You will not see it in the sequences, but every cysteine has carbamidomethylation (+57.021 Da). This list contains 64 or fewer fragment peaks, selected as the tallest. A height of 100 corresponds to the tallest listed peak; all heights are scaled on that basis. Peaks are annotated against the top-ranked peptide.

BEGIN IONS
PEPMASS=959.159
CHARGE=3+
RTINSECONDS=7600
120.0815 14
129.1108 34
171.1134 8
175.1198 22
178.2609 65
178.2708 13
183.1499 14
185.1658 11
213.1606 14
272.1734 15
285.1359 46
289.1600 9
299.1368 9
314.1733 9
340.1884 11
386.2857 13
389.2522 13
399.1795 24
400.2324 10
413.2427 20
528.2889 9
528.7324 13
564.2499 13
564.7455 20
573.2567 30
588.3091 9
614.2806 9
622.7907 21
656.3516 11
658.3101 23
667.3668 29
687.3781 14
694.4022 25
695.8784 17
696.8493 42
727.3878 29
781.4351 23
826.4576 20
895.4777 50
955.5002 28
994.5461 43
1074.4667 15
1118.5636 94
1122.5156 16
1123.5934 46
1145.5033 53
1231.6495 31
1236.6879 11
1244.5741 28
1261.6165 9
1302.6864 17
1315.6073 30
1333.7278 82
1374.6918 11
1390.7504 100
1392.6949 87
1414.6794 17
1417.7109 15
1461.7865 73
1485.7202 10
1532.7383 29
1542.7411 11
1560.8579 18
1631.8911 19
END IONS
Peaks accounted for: y13+ (1390.7504); y12+ (1333.7278); y14+ (1461.7865); b10+ (1145.5033); y8+ (895.4777); b2+ (285.1359); y10+ (1123.5934); y9+ (994.5461); b12+ (1315.6073); b10++ (573.2567); y12++ (667.3668); b11+ (1244.5741); y6+ (694.4022); b3+ (399.1795); y7+ (781.4351); b12++ (658.3101); y1+ (175.1198); b11++ (622.7907); b10-NH3++ (564.7455); y16+ (1631.8911); y15+ (1560.8579); b13+ (1414.6794); y13++ (695.8784); b9+ (1074.4667); imm F (120.0815); y3+ (389.2522); b10-H2O++ (564.2499); b9-H2O++ (528.7324); b15+ (1542.7411); internal-PIE (340.1884); b14+ (1485.7202); b11-NH3++ (614.2806); internal-NSP (299.1368); internal-AV (171.1134)
Top hit: FHNPDNTTFAVAVAGPIEVNSPHATLR
Chance of being right: 99%
Elemental formula: C128H195N37O39; Matched intensity: 58%; Cleavages seen: 16 of 26; From protein: HTH-type transcriptional regulator TtuA (RHE_CH03630, Q2K451); Neutral mass: 2874.455 Da; Residues whose order the peaks leave open: F1-H2, P4-F9, P16-I17, P22-A24, T25-L26

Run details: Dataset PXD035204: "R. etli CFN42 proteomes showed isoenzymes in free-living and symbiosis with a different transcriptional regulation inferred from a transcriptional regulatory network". Material from Rhizobium etli CFN 42 was analysed. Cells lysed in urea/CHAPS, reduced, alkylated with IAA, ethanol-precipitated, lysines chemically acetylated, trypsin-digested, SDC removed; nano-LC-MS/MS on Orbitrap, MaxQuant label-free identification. Experimental condition: strain: CFN42; material: bacteroids from root nodules; setting: symbiosis with Phaseolus vulgaris; time: 18 days post-inoculation. Digestion protease: trypsin. Acquisition: HCD on LTQ.